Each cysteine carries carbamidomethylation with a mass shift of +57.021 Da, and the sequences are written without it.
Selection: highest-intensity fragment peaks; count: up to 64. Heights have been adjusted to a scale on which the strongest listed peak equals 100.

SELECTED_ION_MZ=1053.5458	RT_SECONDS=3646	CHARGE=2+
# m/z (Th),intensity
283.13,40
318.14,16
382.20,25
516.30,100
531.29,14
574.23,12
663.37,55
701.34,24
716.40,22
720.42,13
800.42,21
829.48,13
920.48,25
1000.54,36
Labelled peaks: 516.30 y4 | 663.37 y5 | 800.42 y6 | 1000.54 y8 | 920.48 b9
Putative peptide: YLAGDSLSLADLSHFPLMR, probability 0.90
Precursor mass error: +7.3 ppm
Bond coverage: 5 of 18
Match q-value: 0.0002
Observed mass: 2105.077 Da
Stretches of unproven order: Y1-L9, A10-D11, L12-S13, P16-R19

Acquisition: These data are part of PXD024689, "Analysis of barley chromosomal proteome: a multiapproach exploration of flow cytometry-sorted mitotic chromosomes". The specimen is from Hordeum vulgare. The study characterises the proteome of barley mitotic metaphase chromosomes purified by flow cytometric sorting, testing several nuclease-assisted protein extraction and peptide fractionation protocols. Enrichment of chromosomal proteins was assessed against the original root-tip homogenate and the chromosome-depleted fraction. Formaldehyde-fixed flow-sorted chromosomes were decrosslinked by heat, DNA digested by nuclease, proteins digested with trypsin in-gel or in-solution, peptides fractionated by SCX or reversed-phase microgradient, then nanoLC-MS/MS on a maXis UHR-Q-TOF, top-5 data-dependent CID. Sample details: strain: Morex. Digest: trypsin. The peptides were measured on maXis.